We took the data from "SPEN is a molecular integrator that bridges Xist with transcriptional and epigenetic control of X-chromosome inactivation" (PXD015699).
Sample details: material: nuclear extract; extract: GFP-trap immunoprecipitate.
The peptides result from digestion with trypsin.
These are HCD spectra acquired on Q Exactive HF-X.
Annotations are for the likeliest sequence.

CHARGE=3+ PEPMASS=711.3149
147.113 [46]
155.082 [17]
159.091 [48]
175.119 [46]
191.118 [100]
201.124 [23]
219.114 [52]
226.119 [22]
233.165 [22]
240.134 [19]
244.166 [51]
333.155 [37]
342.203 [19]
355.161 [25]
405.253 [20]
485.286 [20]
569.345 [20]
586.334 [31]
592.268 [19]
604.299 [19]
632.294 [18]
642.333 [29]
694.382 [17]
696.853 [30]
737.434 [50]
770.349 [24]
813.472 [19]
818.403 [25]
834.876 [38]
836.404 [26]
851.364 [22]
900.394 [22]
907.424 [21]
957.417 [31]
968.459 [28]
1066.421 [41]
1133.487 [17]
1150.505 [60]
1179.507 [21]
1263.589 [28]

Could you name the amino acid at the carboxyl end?
It is lysine (K).

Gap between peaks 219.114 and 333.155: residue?
Difference 114.041, in line with asparagine (N) (residue mass 114.043).

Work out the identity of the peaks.
147.113 (y1) | 907.424 (y7) | 1150.505 (y9) | 1263.589 (y10) | 632.294 (y10++) | 770.349 (y12++) | 834.876 (y13++) | 900.394 (y14++) | 957.417 (y15++) | 219.114 (b2) | 333.155 (b3) | 1133.487 (y9-NH3) | 191.118 (a2)

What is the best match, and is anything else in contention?
FANMEEFINEDKQEMEK, 0.99

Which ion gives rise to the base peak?
The peak at m/z 191.118 comes from a2, that is, the first 2 residues (FA), charge 1+, minus CO.

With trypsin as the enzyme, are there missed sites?
Missed cleavages: 1; C-terminal to K12.